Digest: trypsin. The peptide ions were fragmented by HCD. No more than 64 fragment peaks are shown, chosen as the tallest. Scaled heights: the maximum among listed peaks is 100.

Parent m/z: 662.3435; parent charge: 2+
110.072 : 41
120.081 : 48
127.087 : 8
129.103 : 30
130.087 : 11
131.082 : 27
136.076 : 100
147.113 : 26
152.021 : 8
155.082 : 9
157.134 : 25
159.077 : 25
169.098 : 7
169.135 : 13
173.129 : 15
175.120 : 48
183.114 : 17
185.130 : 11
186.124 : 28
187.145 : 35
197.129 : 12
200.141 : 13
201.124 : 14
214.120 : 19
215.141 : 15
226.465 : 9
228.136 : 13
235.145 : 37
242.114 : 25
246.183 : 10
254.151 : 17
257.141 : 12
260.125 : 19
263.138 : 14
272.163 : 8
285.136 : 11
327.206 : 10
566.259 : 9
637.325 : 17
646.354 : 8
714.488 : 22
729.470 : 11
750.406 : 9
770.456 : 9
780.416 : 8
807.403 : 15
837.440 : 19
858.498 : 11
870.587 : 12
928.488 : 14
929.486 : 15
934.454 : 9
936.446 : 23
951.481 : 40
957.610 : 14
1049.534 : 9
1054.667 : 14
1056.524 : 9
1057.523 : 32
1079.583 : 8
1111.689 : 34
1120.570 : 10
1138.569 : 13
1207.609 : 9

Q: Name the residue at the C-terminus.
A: Lysine (K)

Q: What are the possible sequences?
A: SATINSIFDEVK (very high)

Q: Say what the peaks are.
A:
ion	m/z
imm(F)	120.08
y1-H2O	129.10
y1-NH3	130.09
a2	131.08
y1	147.11
b2	159.08
b3-H2O	242.11
y2	246.18
b3	260.13
y5	637.33
y6	750.41
y7	837.44
y8-NH3	934.45
y8	951.48

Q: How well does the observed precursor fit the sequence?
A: The error is +0.5 ppm, given a calculated m/z of 662.3432.

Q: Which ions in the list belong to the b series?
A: b2 and b3.

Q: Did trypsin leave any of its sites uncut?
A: None.